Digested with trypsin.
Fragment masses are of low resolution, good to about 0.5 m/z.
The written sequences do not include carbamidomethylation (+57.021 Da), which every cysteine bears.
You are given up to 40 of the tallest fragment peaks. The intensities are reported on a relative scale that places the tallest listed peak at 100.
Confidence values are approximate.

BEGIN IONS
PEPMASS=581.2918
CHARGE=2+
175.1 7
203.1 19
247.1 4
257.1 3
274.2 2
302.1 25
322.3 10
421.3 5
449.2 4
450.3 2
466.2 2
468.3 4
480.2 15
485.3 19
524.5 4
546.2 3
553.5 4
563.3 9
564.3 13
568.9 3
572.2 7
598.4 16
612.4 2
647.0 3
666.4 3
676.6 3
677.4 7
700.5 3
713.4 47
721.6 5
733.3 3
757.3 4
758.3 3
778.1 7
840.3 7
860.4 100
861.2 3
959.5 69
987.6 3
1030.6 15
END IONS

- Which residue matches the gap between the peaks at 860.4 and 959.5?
  The interval measures 99.1 and matches valine (V), residue mass 99.1.

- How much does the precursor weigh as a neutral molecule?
  Using (m/z − 1.00728) × 2, the mass is 1160.569 Da.

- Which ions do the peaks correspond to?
  860.4 → y6
959.5 → y7
713.4 → y5
302.1 → b3
485.3 → y3
203.1 → b2
598.4 → y4
480.2 → y7++
1030.6 → y8
564.3 → b5
322.3 → y2
840.3 → b7
677.4 → b6
421.3 → a4
449.2 → b4
468.3 → y3-NH3
546.2 → b5-H2O
987.6 → b8
274.2 → a3

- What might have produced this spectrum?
  MAVFDLYFR (99%)

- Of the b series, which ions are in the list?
  b2, b3, b4, b5, b6, b7 and b8.

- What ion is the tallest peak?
  m/z 860.4 is due to y6, that is, the last 6 residues (FDLYFR), charge 1+.

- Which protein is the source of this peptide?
  Nicotinate phosphoribosyltransferase (nadC, A0A0H3K9A0), residues 33 to 41.

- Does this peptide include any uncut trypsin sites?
  No missed sites.